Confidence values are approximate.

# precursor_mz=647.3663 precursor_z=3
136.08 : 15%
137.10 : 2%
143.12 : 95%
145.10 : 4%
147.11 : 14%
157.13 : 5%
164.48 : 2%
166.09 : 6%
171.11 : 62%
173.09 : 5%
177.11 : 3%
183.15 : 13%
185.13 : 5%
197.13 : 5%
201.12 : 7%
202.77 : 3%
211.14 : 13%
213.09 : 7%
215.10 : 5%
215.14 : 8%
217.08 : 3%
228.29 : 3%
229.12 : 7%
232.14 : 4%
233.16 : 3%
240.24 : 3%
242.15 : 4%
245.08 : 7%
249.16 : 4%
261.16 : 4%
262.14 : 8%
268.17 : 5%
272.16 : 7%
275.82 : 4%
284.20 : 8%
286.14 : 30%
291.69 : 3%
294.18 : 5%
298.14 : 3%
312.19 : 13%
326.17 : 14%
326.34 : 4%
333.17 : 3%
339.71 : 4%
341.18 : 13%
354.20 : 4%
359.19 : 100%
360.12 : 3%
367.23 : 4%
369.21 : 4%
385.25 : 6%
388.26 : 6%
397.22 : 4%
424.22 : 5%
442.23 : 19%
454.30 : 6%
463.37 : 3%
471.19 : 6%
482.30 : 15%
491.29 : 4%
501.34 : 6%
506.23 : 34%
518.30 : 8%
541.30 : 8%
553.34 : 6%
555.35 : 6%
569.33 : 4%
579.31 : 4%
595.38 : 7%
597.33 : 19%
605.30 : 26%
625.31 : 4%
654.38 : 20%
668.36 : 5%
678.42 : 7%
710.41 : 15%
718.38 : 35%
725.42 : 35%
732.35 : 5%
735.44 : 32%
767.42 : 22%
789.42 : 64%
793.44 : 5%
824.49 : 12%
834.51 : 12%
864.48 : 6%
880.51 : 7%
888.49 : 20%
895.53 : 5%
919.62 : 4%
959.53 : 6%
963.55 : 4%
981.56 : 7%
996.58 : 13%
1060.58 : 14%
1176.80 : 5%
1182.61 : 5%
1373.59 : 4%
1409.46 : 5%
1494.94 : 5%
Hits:
- AVDPLTGLITAVALVM(ox)PDK	98%
Mods: oxidation on M16; Chemical formula: C87H150N20O27S; Calculated mass: 1939.0700 Da; Share of listed intensity explained: 75%; Bond coverage: 14 of 18; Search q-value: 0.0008; Source protein: Hdig domain protein (COPRO5265_1124, B5Y9I6); Position in protein: 108-126; Organism: Coprothermobacter proteolyticus
Fragment annotation: {"143.12": "a_2", "145.10": "internal TA-CO", "147.11": "y_1", "157.13": "internal AL-CO", "171.11": "b_2", "173.09": "internal TA", "183.15": "internal PL-CO", "185.13": "internal AL", "197.13": "internal LT-H2O", "211.14": "internal PL", "213.09": "internal DP", "215.10": "internal VD", "215.14": "internal LT", "242.15": "internal AVA", "262.14": "y_2", "272.16": "internal LTG", "284.20": "internal GLI", "286.14": "b_3", "294.18": "internal PLT-H2O", "312.19": "internal PLT", "326.17": "internal DPL", "341.18": "y_3-H2O", "359.19": "y_3", "360.12": "internal M(ox)PD", "369.21": "internal PLTG", "385.25": "internal LTGL", "442.23": "y_4-CH4SO", "482.30": "internal PLTGL", "506.23": "y_4", "541.30": "y_5-CH4SO", "569.33": "a_6", "579.31": "b_6-H2O", "595.38": "internal PLTGLI", "597.33": "b_6", "605.30": "y_5", "654.38": "y_6-CH4SO", "718.38": "y_6", "725.42": "y_7-CH4SO", "767.42": "b_8", "789.42": "y_7", "824.49": "y_8-CH4SO", "880.51": "b_9", "888.49": "y_8", "895.53": "y_9-CH4SO", "959.53": "y_9", "963.55": "b_10-H2O", "981.56": "b_10", "996.58": "y_10-CH4SO", "1060.58": "y_10"}

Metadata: The sample: organism: SEM1b microbial consortium (Ruminiclostridium thermocellum, Coprothermobacter proteolyticus, Methanothermobacter thermautotrophicus and others); material: cells from culture; medium: spruce cellulose medium; time: 13 h. Proteolytic enzyme: trypsin. Tandem mass spectra were obtained on Q Exactive by means of HCD fragmentation.